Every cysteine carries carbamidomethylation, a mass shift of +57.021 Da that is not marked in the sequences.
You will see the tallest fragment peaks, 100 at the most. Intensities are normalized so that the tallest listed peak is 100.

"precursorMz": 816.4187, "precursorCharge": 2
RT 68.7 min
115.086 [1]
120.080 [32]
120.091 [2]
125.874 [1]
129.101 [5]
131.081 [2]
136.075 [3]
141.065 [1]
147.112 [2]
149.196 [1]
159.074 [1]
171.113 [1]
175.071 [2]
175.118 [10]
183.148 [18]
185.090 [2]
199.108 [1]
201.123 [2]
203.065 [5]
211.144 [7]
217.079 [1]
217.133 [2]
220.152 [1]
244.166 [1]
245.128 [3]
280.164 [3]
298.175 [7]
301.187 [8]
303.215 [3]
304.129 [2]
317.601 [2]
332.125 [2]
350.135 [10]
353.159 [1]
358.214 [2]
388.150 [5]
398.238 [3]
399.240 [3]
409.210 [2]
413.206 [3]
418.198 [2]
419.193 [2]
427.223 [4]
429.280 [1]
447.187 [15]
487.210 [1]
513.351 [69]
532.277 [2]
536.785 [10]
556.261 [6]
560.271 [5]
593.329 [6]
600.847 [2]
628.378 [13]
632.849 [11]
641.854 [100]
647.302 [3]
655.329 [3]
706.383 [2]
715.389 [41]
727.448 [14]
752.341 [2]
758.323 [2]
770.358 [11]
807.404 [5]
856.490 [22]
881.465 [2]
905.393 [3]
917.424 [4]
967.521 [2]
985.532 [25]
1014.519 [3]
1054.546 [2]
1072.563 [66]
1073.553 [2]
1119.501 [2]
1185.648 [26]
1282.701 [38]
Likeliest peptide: SDFPLSEEVDPIKR
Match probability: 0.99
Runners-up: none in contention
Modifications: none | Error: +1.6 ppm | Share of listed intensity explained: 86% | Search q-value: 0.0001 | Residues whose order the peaks leave open: S1-D2, P11-I12
Explained peaks: 120.080 is imm. F, 175.071 is a2+, 175.118 is y1+, 183.148 is int(PL-CO), 201.123 is int(LS), 203.065 is b2+, 211.144 is int(PL), 217.133 is int(FP-CO), 245.128 is int(FP), 280.164 is int(PLS-H2O), 298.175 is int(PLS), 303.215 is y2+, 332.125 is b3-H2O+, 350.135 is b3+, 358.214 is int(FPL), 419.193 is a4+, 447.187 is b4+, 513.351 is y4+, 532.277 is a5+, 536.785 is y9++, 556.261 is int(PLSEE), 560.271 is b5+, 593.329 is y10++, 628.378 is y5+, 632.849 is y11-H2O++, 641.854 is y11++, 647.302 is b6+, 655.329 is int(PLSEEV), 706.383 is y12-H2O++, 715.389 is y12++, 727.448 is y6+, 856.490 is y7+, 905.393 is b8+, 967.521 is y8-H2O+, 985.532 is y8+, 1054.546 is y9-H2O+, 1072.563 is y9+, 1185.648 is y10+, 1282.701 is y11+

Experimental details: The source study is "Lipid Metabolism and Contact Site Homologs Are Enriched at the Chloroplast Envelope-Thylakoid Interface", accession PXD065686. Organism of origin: Lathyrus oleraceus. Experimental condition: material: chloroplast membrane fraction; extract: sucrose gradient membrane fraction, in-gel tryptic digest. The digest was prepared with trypsin. MS/MS acquired on Orbitrap Eclipse.